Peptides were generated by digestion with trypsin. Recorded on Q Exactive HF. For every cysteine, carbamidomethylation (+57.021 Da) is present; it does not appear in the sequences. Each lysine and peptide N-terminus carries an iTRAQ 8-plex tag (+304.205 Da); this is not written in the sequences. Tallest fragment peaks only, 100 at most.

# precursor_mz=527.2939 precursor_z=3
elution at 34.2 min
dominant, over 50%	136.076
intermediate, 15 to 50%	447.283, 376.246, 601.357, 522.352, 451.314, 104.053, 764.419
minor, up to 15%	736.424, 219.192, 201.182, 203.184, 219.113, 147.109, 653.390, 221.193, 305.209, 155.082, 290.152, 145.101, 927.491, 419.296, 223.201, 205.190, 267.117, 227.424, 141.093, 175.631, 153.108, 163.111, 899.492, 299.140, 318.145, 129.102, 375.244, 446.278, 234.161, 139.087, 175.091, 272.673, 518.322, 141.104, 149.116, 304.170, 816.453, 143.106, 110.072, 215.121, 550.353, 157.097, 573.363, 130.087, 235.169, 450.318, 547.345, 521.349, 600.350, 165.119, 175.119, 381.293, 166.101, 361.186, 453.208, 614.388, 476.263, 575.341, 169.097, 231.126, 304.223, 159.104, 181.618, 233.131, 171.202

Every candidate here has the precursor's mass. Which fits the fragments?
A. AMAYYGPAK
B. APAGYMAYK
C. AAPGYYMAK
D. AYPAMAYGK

Answer: C

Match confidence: 99%
Fragment assignments: imm(Y) (136.076) | b(2) (447.283) | b(1) (376.246) | b(4) (601.357) | y(2) (522.352) | y(1) (451.314) | imm(M) (104.053) | b(5) (764.419) | a(5) (736.424) | y(3) (653.390) | cleaved tag (305.209) | internal PG (155.082) | internal PGY (318.145) | y(4) (816.453) | a(4) (573.363) | internal AP (169.097)